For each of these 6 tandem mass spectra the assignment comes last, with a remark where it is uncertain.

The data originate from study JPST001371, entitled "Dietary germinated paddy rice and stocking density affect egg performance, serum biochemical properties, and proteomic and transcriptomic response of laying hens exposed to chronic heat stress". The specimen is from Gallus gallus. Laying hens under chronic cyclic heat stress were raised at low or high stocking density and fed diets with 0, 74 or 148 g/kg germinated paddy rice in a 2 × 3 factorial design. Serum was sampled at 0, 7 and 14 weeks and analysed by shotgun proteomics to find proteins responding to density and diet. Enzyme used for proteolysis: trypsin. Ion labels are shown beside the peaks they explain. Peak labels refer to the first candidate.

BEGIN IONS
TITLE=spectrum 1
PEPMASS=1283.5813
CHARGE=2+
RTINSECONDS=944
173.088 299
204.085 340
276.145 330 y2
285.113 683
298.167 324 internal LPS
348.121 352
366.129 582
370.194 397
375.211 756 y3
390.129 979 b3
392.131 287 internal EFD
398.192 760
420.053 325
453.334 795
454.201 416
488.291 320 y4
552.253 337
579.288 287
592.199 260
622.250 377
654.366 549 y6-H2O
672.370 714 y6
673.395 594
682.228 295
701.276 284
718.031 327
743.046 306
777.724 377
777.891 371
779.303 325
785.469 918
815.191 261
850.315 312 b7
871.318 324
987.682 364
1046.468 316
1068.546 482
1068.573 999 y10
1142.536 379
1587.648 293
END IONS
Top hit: SQC[Propionamide]IM[Oxidation]EAEFDEKPADLPSLVEK
Reliability: tentative, 40%
Not ruled out: none of these (tentative, 60%)

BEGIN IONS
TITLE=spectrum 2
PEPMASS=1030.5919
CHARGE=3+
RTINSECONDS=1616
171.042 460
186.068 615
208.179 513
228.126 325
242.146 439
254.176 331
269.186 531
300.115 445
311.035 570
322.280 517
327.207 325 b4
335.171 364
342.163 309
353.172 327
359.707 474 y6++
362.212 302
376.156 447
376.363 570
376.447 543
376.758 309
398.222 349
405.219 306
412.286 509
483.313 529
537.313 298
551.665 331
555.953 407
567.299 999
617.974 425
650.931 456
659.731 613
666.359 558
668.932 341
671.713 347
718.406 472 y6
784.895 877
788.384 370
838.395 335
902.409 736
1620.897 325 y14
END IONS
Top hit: VGLGLAPATTLTVFKPFFVDLALPYAVIR
Reliability: tentative, 60%
Not ruled out: none of these (tentative, 40%)

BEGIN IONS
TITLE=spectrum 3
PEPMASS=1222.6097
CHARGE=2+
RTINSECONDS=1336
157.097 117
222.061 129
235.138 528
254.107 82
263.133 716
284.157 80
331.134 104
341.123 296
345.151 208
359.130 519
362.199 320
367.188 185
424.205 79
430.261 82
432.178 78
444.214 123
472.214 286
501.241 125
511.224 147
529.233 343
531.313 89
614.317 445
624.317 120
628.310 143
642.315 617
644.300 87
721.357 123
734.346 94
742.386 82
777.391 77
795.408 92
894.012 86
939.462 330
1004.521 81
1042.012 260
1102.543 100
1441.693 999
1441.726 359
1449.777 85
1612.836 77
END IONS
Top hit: no confident match

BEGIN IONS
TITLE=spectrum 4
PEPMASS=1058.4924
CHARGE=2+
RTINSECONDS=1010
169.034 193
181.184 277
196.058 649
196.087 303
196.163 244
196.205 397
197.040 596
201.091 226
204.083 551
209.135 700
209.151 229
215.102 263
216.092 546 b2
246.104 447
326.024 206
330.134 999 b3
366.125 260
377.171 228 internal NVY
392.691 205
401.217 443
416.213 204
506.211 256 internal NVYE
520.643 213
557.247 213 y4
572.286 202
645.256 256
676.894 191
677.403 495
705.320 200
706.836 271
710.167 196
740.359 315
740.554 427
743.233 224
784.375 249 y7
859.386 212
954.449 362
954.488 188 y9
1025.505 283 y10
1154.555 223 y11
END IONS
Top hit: SQNVYELQEAGIGGIC[Carbamidomethyl]HAR[Methyl]
Reliability: tentative, 40%
Not ruled out: none of these (tentative, 60%)

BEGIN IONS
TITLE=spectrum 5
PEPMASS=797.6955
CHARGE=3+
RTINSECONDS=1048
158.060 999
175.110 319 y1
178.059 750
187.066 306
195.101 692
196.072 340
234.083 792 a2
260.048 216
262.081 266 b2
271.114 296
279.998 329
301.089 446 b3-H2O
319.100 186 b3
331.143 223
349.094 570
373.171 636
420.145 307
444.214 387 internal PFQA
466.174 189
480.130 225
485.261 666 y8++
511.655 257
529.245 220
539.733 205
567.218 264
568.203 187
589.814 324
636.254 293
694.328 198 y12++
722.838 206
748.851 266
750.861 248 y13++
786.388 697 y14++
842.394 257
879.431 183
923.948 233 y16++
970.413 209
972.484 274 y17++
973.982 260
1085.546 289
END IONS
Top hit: C[Propionamide]SGEPFQAITSDDSGRIYAFR
Reliability: tentative, 40%
Not ruled out: none of these (tentative, 60%)

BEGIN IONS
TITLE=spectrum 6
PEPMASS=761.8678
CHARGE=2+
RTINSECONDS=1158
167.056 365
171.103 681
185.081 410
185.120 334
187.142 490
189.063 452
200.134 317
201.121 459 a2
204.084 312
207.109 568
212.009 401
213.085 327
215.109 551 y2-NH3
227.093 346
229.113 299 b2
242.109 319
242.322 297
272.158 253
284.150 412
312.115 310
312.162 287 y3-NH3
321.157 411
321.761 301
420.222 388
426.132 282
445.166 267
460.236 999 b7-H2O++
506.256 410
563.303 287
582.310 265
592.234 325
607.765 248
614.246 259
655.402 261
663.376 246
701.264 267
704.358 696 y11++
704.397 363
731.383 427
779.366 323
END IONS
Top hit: DLR[Methyl]DYFIPC[Carbamidomethyl]PGR
Reliability: doubtful, 30%
Not ruled out: DLRD[Methyl]YFIPC[Carbamidomethyl]PGR (doubtful, 5%); none of these (leaning, 65%)
Too few site-determining ions to place the modification firmly.